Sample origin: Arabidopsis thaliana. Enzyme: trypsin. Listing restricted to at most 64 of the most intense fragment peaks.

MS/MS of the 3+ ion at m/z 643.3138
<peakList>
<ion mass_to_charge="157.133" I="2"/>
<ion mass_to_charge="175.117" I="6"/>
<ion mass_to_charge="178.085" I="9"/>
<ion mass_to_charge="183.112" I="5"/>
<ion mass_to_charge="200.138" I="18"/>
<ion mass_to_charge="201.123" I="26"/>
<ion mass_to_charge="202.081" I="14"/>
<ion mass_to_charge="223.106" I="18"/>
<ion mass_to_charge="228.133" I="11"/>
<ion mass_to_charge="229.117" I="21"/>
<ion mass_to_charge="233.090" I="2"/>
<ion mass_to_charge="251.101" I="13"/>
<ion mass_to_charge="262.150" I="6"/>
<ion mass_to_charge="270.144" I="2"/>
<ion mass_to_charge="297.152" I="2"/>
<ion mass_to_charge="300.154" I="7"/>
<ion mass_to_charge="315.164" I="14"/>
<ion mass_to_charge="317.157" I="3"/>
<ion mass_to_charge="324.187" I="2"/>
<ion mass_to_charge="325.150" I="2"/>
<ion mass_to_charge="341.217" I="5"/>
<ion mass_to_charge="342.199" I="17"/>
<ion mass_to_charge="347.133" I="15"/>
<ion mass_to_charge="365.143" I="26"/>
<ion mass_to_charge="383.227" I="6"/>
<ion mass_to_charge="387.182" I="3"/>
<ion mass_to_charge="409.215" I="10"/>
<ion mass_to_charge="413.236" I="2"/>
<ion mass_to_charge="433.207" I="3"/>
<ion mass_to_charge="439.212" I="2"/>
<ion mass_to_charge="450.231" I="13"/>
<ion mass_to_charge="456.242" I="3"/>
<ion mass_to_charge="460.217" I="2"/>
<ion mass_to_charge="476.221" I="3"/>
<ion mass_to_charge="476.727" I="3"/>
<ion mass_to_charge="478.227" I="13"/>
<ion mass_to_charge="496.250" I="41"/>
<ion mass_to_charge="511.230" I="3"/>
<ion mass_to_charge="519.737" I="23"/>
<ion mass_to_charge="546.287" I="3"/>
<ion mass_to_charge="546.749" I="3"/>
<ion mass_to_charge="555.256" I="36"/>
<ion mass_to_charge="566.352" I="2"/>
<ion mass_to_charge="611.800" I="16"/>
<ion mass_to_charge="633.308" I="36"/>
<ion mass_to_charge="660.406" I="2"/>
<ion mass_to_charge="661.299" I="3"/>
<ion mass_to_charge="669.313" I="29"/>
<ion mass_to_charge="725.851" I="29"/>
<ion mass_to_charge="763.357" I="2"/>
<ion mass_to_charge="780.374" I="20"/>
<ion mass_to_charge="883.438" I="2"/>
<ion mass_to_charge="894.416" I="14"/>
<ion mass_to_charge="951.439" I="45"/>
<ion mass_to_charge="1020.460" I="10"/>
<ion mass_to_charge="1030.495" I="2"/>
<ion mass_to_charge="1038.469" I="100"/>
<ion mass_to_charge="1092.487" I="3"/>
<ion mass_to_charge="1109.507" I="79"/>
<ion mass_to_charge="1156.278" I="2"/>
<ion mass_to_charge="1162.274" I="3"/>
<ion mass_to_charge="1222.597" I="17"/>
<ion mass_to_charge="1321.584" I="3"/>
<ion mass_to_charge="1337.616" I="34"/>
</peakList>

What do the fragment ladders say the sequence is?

The precursor at m/z 643.3138, charge 3+, has a neutral mass of 1926.920 Da.

For the y series, read from the C-terminus and start from water plus a proton (19.018):
y1 175.117: +156.099 = R
y2 262.150: +87.033 = S
y3 409.215: +147.065 = F
y4 496.250: +87.035 = S
y5 633.308: +137.058 = H
y6 780.374: +147.066 = F
y7 894.416: +114.042 = N
y8 951.439: +57.023 = G
y9 1038.469: +87.030 = S
y10 1109.507: +71.038 = A
y11 1222.597: +113.090 = L/I
y12 1337.616: +115.019 = D
End of the y ladder to MH+: 590.31 = a gap that this step does not resolve

Series: b; read from: N-terminus; start: a proton (1.007):
b2 251.101: +250.094 = possibly C + F, or S + Y
b3 365.143: +114.042 = N
b4 478.227: +113.084 = L/I

b 478.227 plus y 1337.616 differs from the neutral mass plus two protons by 113.09 = L/I

That gives [gap 250.094]NLLDLASGNFHSFSR; these steps do not settle the rest. Mass does not tell L from I, so L stands for either.

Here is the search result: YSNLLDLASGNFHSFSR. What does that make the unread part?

- YS: calculated 250.095, observed 250.094
Calculated mass 1926.922 Da; observed 1926.920 Da.

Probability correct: 99%
Interpreted peaks: 175.117 [y1]; 200.138 [internal NL-28]; 201.123 [internal LD-28]; 202.081 [internal SN]; 223.106 [a2]; 228.133 [internal NL]; 229.117 [internal LD]; 233.090 [b2-18]; 251.101 [b2]; 262.150 [y2]; 297.152 [internal SNL-18]; 300.154 [internal DLA]; 315.164 [internal SNL]; 317.157 [y5^2]; 341.217 [internal NLL]; 342.199 [internal LLD]; 347.133 [b3-18]; 365.143 [b3]; 387.182 [internal DLAS]; 409.215 [y3]; 413.236 [internal LDLA]; 450.231 [a4]; 456.242 [internal NLLD]; 460.217 [b4-18]; 476.221 [y8^2]; 478.227 [b4]; 496.250 [y4]; 511.230 [y9-17^2]; 519.737 [y9^2]; 546.749 [y10-17^2]; 555.256 [y10^2]; 611.800 [y11^2]; 633.308 [y5]; 669.313 [y12^2]; 725.851 [y13^2]; 763.357 [y6-17]; 780.374 [y6]; 894.416 [y7]; 951.439 [y8]; 1020.460 [y9-18]; 1038.469 [y9]; 1092.487 [y10-17]; 1109.507 [y10]; 1222.597 [y11]; 1337.616 [y12]